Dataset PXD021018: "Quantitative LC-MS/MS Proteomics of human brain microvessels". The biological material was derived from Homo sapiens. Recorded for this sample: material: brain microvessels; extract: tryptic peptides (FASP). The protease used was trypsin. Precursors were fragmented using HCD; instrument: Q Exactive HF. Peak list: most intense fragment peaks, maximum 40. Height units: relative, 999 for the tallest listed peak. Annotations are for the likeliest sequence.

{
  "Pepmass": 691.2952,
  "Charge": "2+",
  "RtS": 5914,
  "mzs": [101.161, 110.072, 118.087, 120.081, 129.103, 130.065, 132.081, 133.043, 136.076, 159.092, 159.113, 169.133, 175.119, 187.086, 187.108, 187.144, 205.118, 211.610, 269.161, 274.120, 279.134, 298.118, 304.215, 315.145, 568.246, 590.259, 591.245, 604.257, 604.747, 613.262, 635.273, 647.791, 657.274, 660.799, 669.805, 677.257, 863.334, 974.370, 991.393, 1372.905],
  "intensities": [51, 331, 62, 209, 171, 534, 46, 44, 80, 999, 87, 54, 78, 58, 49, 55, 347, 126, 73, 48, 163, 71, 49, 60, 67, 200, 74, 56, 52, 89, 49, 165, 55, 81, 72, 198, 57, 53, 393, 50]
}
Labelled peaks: 118.087 -> y1, 205.118 -> y2, 677.257 -> b6, 863.334 -> b7, 991.393 -> b8, 187.108 -> y2-H2O, 974.370 -> b8-NH3, 133.043 -> Imm-C(cam), 159.092 -> Imm-W
Proposed sequence: KSDC(cam)GEWQWSV
Confidence: 0.99
Mods: carbamidomethylation on C4
Precursor mass error: -0.7 ppm
Share of listed intensity explained: 40%
Bonds covered: 5 of 10
Protein: Pleiotrophin (PTN, P21246)
Location: 44-54
Measured neutral mass: 1380.576 Da
Termini: one end was not made by the enzyme